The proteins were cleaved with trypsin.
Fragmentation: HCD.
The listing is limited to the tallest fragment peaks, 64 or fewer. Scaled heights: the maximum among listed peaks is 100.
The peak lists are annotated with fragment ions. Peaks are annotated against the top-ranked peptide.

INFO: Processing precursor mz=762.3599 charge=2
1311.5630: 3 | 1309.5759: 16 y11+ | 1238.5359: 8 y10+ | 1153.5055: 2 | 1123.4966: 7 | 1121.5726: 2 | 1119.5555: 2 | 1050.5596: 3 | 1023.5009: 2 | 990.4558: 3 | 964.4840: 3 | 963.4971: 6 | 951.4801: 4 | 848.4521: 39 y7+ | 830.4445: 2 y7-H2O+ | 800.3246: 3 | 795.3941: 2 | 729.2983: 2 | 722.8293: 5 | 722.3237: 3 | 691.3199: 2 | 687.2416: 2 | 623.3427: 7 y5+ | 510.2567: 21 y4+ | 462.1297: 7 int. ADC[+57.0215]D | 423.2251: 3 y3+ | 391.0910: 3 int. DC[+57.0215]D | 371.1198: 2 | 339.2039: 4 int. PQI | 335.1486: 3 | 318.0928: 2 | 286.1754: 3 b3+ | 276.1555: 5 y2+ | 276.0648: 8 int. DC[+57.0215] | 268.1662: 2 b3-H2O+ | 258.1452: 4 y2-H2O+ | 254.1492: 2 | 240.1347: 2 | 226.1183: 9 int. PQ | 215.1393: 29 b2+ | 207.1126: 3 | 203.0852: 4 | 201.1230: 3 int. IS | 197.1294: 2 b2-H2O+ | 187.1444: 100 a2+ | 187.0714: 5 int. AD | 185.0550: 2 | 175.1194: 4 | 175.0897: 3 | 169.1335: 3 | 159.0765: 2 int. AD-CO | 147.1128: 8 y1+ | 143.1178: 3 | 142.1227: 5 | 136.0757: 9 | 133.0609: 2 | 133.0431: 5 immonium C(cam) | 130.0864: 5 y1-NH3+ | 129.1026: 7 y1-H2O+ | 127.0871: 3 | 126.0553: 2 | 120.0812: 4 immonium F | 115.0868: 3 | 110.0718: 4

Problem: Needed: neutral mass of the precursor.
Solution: Evaluating 2 × (m/z − 1.00728) gives 1522.705 Da.

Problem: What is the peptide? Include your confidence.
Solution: TIADC[+57.0215]DPQISFEK, 0.99